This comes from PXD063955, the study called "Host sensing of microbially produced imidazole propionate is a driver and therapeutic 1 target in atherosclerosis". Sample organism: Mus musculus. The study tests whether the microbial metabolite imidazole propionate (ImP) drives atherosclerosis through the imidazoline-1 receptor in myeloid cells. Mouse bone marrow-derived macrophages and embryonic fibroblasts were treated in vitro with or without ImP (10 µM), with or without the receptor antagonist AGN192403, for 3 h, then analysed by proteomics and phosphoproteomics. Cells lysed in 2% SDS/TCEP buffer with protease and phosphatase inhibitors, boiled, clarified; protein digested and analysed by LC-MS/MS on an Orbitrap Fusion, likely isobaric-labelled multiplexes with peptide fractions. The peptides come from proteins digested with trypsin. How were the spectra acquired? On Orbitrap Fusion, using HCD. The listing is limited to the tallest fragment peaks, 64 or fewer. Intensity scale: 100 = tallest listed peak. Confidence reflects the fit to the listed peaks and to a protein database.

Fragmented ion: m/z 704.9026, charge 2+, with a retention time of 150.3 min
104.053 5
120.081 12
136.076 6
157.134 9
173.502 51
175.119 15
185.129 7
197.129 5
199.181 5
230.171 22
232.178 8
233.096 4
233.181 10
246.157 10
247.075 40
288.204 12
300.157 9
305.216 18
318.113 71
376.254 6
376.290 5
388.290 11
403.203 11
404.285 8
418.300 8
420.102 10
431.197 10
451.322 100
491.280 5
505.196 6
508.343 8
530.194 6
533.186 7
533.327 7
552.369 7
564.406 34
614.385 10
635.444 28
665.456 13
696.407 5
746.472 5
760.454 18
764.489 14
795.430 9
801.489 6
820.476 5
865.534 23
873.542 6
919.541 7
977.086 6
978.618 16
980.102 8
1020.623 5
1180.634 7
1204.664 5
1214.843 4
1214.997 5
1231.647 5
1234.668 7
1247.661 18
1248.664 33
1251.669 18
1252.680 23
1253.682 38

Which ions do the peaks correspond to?
451.322 is y1+ +K(tmtpro); 564.406 is y2+ +I; 635.444 is y3+ +A; 764.489 is y4+ +E; 865.534 is y5+ +T; 978.618 is y6+ +L; 247.075 is b2+ +MD; 318.113 is b3+ +A; 431.197 is b4+ +I; 746.472 is y4-H2O+; 403.203 is a4+; 300.157 is int DAI; 104.053 is imm M; 305.216 is tag ion

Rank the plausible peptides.
MDAILTEAIK(tmtpro)
Estimated confidence: 99%
Next best: none

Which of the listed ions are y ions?
y1, y2, y3, y4, y5 and y6.